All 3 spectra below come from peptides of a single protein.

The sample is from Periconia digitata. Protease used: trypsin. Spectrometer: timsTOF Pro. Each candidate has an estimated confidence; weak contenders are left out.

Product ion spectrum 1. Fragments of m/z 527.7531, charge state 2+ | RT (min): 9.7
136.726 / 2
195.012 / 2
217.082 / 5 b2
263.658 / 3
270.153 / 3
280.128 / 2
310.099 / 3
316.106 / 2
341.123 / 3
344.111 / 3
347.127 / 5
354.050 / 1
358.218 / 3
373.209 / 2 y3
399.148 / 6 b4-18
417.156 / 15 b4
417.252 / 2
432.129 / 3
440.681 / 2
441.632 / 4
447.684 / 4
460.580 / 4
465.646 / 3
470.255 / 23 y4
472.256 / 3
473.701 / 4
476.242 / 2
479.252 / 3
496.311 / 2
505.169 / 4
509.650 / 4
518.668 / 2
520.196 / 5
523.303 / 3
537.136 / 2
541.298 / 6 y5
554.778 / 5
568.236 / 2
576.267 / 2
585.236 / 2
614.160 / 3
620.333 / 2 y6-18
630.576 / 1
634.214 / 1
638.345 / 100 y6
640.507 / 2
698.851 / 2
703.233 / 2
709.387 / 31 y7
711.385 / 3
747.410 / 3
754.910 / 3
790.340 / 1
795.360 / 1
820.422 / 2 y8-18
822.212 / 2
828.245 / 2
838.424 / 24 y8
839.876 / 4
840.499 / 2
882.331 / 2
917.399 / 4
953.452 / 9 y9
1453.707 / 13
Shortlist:
- TDEAPAPPEK, 0.99

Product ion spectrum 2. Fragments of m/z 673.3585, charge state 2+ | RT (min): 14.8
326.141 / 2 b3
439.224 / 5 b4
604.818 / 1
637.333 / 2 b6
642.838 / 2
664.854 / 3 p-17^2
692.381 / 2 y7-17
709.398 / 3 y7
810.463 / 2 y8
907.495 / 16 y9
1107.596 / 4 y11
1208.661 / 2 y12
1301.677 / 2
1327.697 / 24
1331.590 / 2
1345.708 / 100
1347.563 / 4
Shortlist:
- HTSLPTPPAAPTR, 0.99

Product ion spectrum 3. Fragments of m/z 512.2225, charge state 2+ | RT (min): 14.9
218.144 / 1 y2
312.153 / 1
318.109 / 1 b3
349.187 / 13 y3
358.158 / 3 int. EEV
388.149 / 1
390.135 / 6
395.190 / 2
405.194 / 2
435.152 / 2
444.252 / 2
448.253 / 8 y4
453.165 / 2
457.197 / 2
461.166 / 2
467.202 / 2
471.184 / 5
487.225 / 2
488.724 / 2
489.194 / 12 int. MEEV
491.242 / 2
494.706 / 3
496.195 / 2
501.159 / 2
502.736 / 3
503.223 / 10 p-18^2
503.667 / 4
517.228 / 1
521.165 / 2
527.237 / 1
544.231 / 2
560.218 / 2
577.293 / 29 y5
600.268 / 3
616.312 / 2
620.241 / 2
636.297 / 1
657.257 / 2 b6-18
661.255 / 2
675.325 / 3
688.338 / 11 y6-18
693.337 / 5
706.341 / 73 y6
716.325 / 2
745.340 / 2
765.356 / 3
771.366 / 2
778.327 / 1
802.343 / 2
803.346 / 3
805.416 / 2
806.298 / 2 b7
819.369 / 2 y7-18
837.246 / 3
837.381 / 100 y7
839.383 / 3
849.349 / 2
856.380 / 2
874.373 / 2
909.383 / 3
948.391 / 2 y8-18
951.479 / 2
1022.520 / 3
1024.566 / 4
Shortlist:
- GEMEEVMAK, 0.99

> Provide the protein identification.
GTPase-activating protein GYP5 (PDIGIT_LOCUS1644, A0A9W4XEC2).

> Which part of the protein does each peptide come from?
TDEAPAPPEK (86-95), HTSLPTPPAAPTR (179-191), GEMEEVMAK (823-831).

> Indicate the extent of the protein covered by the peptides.
Coverage: 32 of 883 residues, 4%.